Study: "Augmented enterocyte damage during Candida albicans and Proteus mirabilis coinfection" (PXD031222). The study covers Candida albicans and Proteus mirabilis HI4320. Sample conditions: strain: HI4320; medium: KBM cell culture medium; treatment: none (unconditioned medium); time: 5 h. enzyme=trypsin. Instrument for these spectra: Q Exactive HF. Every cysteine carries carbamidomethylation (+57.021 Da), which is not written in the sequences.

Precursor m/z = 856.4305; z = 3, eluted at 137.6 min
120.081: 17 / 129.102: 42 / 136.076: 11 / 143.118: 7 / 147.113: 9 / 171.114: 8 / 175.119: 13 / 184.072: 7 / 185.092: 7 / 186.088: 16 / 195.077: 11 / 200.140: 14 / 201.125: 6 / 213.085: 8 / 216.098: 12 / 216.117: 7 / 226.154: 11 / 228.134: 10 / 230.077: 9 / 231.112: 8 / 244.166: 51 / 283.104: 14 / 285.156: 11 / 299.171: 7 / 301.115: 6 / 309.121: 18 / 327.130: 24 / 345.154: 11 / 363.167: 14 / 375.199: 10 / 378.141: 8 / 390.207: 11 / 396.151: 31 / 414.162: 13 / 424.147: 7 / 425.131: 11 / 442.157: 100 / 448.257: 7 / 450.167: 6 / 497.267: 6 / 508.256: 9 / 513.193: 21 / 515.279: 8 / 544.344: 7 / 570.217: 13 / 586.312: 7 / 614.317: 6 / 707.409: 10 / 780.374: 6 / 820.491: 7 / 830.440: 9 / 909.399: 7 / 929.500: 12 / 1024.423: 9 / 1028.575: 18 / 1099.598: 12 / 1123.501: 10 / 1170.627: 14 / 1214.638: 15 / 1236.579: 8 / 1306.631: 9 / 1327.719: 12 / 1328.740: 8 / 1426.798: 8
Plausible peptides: {"(pyro)-QTNDAGESGLGQVIADAHLYTAKPK": "99%"}
Monoisotopic mass: 2566.2663 Da
Share of listed intensity explained: 63%
Backbone bonds with an ion: 14 of 24
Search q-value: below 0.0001
Protein's organism: Proteus mirabilis
Stretches of unproven order: Q1-T2, E7-Q12, A15-D16, A17-H18, T21-K23
Assignments:
120.081: 17 [n/a] / 129.102: 42 [y1-H2O] / 136.076: 11 [Imm-Y] / 143.118: 7 [internal GL-CO] / 147.113: 9 [y1] / 171.114: 8 [internal GL] / 175.119: 13 [n/a] / 184.072: 7 [n/a] / 185.092: 7 [a2] / 186.088: 16 [internal GQ] / 195.077: 11 [b2-H2O] / 200.140: 14 [internal AK] / 201.125: 6 [n/a] / 213.085: 8 [b2] / 216.098: 12 [internal TN] / 216.117: 7 [n/a] / 226.154: 11 [y2-H2O] / 228.134: 10 [internal QV] / 230.077: 9 [internal ND] / 231.112: 8 [n/a] / 244.166: 51 [y2] / 283.104: 14 [n/a] / 285.156: 11 [internal GQV] / 299.171: 7 [internal LGQ] / 301.115: 6 [internal NDA] / 309.121: 18 [b3-H2O] / 327.130: 24 [b3] / 345.154: 11 [n/a] / 363.167: 14 [n/a] / 375.199: 10 [n/a] / 378.141: 8 [n/a] / 390.207: 11 [n/a] / 396.151: 31 [n/a] / 414.162: 13 [a4] / 424.147: 7 [b4-H2O] / 425.131: 11 [b4-NH3] / 442.157: 100 [b4] / 448.257: 7 [n/a] / 450.167: 6 [n/a] / 497.267: 6 [n/a] / 508.256: 9 [n/a] / 513.193: 21 [b5] / 515.279: 8 [n/a] / 544.344: 7 [y5] / 570.217: 13 [b6] / 586.312: 7 [n/a] / 614.317: 6 [n/a] / 707.409: 10 [y6] / 780.374: 6 [n/a] / 820.491: 7 [y7] / 830.440: 9 [n/a] / 909.399: 7 [n/a] / 929.500: 12 [n/a] / 1024.423: 9 [n/a] / 1028.575: 18 [y9] / 1099.598: 12 [n/a] / 1123.501: 10 [n/a] / 1170.627: 14 [n/a] / 1214.638: 15 [y11] / 1236.579: 8 [n/a] / 1306.631: 9 [n/a] / 1327.719: 12 [y12] / 1328.740: 8 [n/a] / 1426.798: 8 [y13]
Probable second peptide in the scan: KGDEIAAVVLQVDAER (2+), giving y1 175.119, y3 375.199, b6 614.317, y7 830.440, y8 929.500